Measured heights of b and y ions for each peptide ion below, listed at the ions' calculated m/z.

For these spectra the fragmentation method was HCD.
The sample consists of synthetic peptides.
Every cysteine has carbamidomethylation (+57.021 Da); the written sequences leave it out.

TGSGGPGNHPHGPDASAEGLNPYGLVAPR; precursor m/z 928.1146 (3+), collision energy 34
159.0764 6 b2
175.1190 14 y1
272.1717 11 y2
343.2088 13 y3
436.7531 9 y8^2+
442.2773 9 y4
493.7745 2 y9^2+
555.3613 5 y5
612.3828 24 y6
628.2686 4 b8
634.7738 10 b14^2+
670.2924 6 b15^2+
713.8083 7 b16^2+
749.3269 8 b17^2+
765.3275 13 b9
775.4461 14 y7
813.8482 6 b18^2+
842.3589 21 b19^2+
862.3802 4 b10
872.4988 100 y8
898.9009 6 b20^2+
955.9224 8 b21^2+
986.5418 39 y9
999.4391 8 b11
1056.4606 4 b12
1099.6259 7 y10
1156.6473 30 y11
1212.0962 3 y24^2+
1268.5403 5 b14
1269.1177 3 y26^2+
1285.6899 13 y12
1339.5774 4 b15
1356.7271 7 y13
1426.6094 2 b16
1443.7590 7 y14
1497.6465 3 b17
1514.7961 5 y15
1726.8759 3 y17
1783.8973 5 y18

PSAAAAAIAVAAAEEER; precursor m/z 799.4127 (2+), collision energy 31
175.1190 35 y1
185.0921 18 b2
256.1292 43 b3
304.1616 16 y2
327.1663 54 b4
398.2034 56 b5
433.2041 9 y3
469.2405 49 b6
473.2354 1 y9^2+
540.2776 50 b7
562.2467 3 y4
565.2960 1 y11^2+
633.2839 10 y5
653.3617 16 b8
704.3210 20 y6
724.3988 13 b9
750.8863 1 y16^2+
775.3581 42 y7
823.4672 4 b10
874.4265 46 y8
894.5043 1 b11
945.4636 100 y9
965.5414 1 b12
1036.5786 1 b13
1058.5476 64 y10
1129.5848 55 y11
1200.6219 58 y12
1271.6591 31 y13
1294.6637 1 b15
1342.6962 13 y14
1413.7333 6 y15
1423.7063 1 b16
1500.7653 4 y16

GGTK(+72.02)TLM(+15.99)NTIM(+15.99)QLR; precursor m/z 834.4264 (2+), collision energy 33
175.1190 100 y1
216.0979 25 b3
288.2030 26 y2
416.2616 9 y3
563.2970 12 y4
676.3810 9 y5
777.4287 23 y6
891.4717 14 y7
1038.5071 15 y8
1151.5912 14 y9
1252.6388 18 y10

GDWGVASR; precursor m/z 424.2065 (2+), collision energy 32
173.0557 9 b2
175.1190 15 y1
216.6319 1 y4^2+
262.1510 7 y2
333.1881 35 y3
338.1823 6 y6^2+
359.1350 3 b3
416.1565 7 b4
432.2565 26 y4
489.2780 100 y5
515.2249 2 b5
586.2620 1 b6
673.2940 1 b7
675.3573 17 y6

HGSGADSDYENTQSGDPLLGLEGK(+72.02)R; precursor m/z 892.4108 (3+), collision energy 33
175.1190 33 y1
195.0876 5 b2
432.2565 24 y3
525.2052 13 b6
527.8164 10 y9^2+
561.2991 16 y4
617.7340 19 b12^2+
674.3832 7 y5
727.2642 27 b8
731.4046 79 y6
844.4887 50 y7
890.3275 24 b9
957.5728 13 y8
1019.3701 35 b10
1054.6255 100 y9
1133.4130 21 b11
1226.6740 18 y11
1313.7059 28 y12
1621.5997 16 b16

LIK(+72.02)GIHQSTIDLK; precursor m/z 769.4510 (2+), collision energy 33
147.1128 72 y1
227.1754 23 b2
260.1969 100 y2
375.2238 26 y3
427.2915 29 b3
484.3130 24 b4
556.3090 14 y10^2+
656.3670 63 y11^2+
676.3876 21 y6
712.9090 14 y12^2+
734.4559 14 b6
804.4462 19 y7
862.5145 19 b7
941.5051 53 y8
1054.5891 8 y9
1111.6106 66 y10
1278.7052 57 b11
1311.7267 39 y11
1391.7893 13 b12

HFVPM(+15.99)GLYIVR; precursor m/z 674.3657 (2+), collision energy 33
175.1190 32 y1
285.1346 100 b2
384.2030 33 b3
482.7679 13 y8^2+
720.4403 4 y6
964.5284 56 y8
1063.5969 26 y9
1210.6653 11 y10

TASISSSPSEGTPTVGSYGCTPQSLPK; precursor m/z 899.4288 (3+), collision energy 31
147.1128 26 y1
173.0921 29 b2
244.1656 100 y2
260.1241 31 b3
335.2001 3 y6^2+
357.2496 15 y3
373.2082 6 b4
444.2816 17 y4
460.2402 5 b5
494.2500 3 y9^2+
547.2722 5 b6
572.3402 1 y5
575.7817 2 y10^2+
619.2977 1 y11^2+
634.3043 5 b7
647.8085 1 y12^2+
669.3930 38 y6
697.3427 1 y13^2+
731.3570 1 b8
747.8665 1 y14^2+
770.4407 12 y7
796.3929 12 y15^2+
818.3890 1 b9
846.9167 2 y16^2+
930.4713 11 y8
947.4316 2 b10
987.4928 51 y9
1004.4531 2 b11
1031.9911 1 y20^2+
1105.5007 11 b12
1150.5562 12 y10
1219.0812 2 y24^2+
1237.5881 20 y11
1294.6096 38 y12
1303.6012 4 b14
1393.6780 1 y13
1402.6697 1 b15
1591.7784 11 y15

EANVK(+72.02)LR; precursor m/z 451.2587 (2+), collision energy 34
175.1190 53 y1
201.0870 7 b2
288.2030 56 y2
294.1974 2 y4^2+
315.1299 5 b3
488.3191 100 y3
587.3875 37 y4
701.4304 50 y5
772.4676 8 y6

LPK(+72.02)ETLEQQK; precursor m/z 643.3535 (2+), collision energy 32
147.1128 15 y1
211.1441 8 b2
275.1714 9 y2
321.1789 1 b5^2+
377.7209 1 b6^2+
403.2299 5 y3
411.2602 14 b3
438.2271 1 y7^2+
442.2422 1 b7^2+
506.2715 1 b8^2+
532.2725 6 y4
538.2852 2 y8^2+
540.3028 6 b4
570.3008 1 b9^2+
586.8115 100 y9^2+
641.3505 5 b5
645.3566 5 y5
746.4043 13 y6
754.4345 3 b6
875.4469 20 y7
883.4771 5 b7
1011.5357 2 b8
1075.5630 19 y8
1139.5942 1 b9
1172.6157 4 y9

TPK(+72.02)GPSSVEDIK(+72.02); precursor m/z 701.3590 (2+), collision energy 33
199.1077 10 b2
399.2238 29 b3
456.2453 16 b4
473.7400 6 y8^2+
576.2875 16 y4
602.3088 12 y10^2+
650.8352 67 y11^2+
675.3560 6 y5
762.3880 8 y6
826.4305 11 b8
849.4200 4 y7
946.4728 42 y8
955.4731 5 b9
1003.4942 100 y9
1203.6104 32 y10

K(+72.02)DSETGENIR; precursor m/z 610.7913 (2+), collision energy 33
175.1190 11 y1
288.2030 3 y2
316.1503 35 b2
345.1825 1 y6^2+
402.2459 10 y3
403.1823 17 b3
410.1720 1 b7^2+
531.2885 4 y4
532.2249 3 b4
588.3100 31 y5
633.2726 1 b5
689.3577 50 y6
818.4003 22 y7
905.4323 100 y8
933.3796 1 b8
1020.4592 56 y9

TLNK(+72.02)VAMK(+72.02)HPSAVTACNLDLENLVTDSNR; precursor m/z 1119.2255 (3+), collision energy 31
175.1190 23 y1
215.1390 20 b2
289.1619 10 y2
329.1819 16 b3
346.1721 1 y6^2+
376.1939 42 y3
491.2209 31 y4
529.2980 47 b4
580.7990 2 y10^2+
592.2686 100 y5
628.3665 47 b5
691.3369 65 y6
699.4036 13 b6
711.8741 2 b12^2+
751.8759 3 y13^2+
761.4083 4 b13^2+
804.4210 24 y7
811.9322 1 b14^2+
830.4440 11 b7
847.4507 6 b15^2+
917.9336 1 y16^2+
918.4639 55 y8
927.4661 1 b16^2+
967.4678 3 y17^2+
1002.9864 1 y18^2+
1030.5602 6 b8
1041.0295 5 b18^2+
1046.5024 2 y19^2+
1047.5065 56 y9
1098.5430 1 b19^2+
1160.5906 36 y10
1163.5582 1 y21^2+
1167.6190 12 b9
1275.6176 36 y11
1329.1365 1 y23^2+
1351.7039 1 b11
1388.7015 15 y12
1414.1893 3 y25^2+
1422.7410 7 b12
1502.7445 12 y13
1521.8093 5 b13
1534.2573 5 b27^2+
1591.2788 1 b28^2+
1622.8571 3 b14
1693.8942 5 b15